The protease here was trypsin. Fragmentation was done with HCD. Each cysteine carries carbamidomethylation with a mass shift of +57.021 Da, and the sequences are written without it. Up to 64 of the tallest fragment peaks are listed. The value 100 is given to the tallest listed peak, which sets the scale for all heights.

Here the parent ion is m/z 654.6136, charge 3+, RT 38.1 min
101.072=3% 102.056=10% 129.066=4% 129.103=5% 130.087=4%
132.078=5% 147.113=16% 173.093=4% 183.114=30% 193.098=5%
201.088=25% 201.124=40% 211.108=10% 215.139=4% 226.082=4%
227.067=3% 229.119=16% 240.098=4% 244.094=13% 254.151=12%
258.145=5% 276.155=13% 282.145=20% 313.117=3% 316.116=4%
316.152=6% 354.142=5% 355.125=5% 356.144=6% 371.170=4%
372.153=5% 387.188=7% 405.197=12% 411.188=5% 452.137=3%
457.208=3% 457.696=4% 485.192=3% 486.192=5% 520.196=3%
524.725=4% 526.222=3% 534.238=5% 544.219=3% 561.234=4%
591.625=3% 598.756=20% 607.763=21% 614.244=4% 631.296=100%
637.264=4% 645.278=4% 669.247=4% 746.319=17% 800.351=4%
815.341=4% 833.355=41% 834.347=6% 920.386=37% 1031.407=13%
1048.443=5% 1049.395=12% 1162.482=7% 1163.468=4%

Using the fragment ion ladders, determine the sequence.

Precursor m/z = 654.6136, charge = 3+, neutral mass = 1960.819 Da.

y ions, from the C-terminus, starting at water plus a proton (19.018):
y1 147.113: +128.095 = K
y2 276.155: +129.042 = E
y3 405.197: +129.042 = E
y4 534.238: +129.041 = E
y5 631.296: +97.058 = P
y6 746.319: +115.023 = D
y7 833.355: +87.036 = S
y8 920.386: +87.031 = S
y9 1048.443: +128.057 = Q
y10 1162.482: +114.039 = N
Remaining mass between the last y ion and MH+: 799.34 = residues left unassigned

The b series goes from the N-terminus, and its starting value is a proton (1.007):
b2 229.119: +228.112 = a gap that fits D + L/I, or E + V, or M + P (order open)
b ion 544.219: +315.100 = residues left unassigned
b ion 800.351: +256.132 = possibly Q + Q

Putting the steps together: (228.112 Da)(315.100 Da)(256.132 Da)NQSSDPEEEK. This is not a full sequence.

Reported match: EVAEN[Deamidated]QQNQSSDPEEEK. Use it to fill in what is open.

228.112 Da is EV, whose residues add up to 228.111.
315.100 Da is AEN[Deamidated], whose residues add up to 315.107.
256.132 Da is QQ, whose residues add up to 256.117.
Peptide mass: 1960.813 Da (calculated).

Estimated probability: 0.85
Close rivals: EVAENQ[Deamidated]QNQSSDPEEEK (prob. 0.05)
Fragment matches (top candidate): 101.072 = immonium Q | 102.056 = a1 | 129.103 = y1-H2O | 130.087 = y1-NH3 | 147.113 = y1 | 173.093 = internal AE-CO | 201.088 = internal AE | 201.124 = a2 | 211.108 = b2-H2O | 229.119 = b2 | 244.094 = internal N[Deamidated]Q | 258.145 = y2-H2O | 276.155 = y2 | 282.145 = b3-H2O | 316.116 = internal AEN[Deamidated] | 316.152 = y5^2 | 356.144 = internal PEE | 371.170 = internal QQN | 372.153 = internal N[Deamidated]QQ | 387.188 = y3-H2O | 405.197 = y3 | 411.188 = b4-H2O | 485.192 = internal PEEE | 486.192 = internal N[Deamidated]QQN | 524.725 = y9^2 | 526.222 = b5-H2O | 534.238 = y4 | 544.219 = b5 | 631.296 = y5 | 637.264 = y11-NH3^2 | 746.319 = y6 | 800.351 = b7 | 815.341 = y7-H2O | 833.355 = y7 | 920.386 = y8 | 1031.407 = y9-NH3 | 1048.443 = y9 | 1162.482 = y10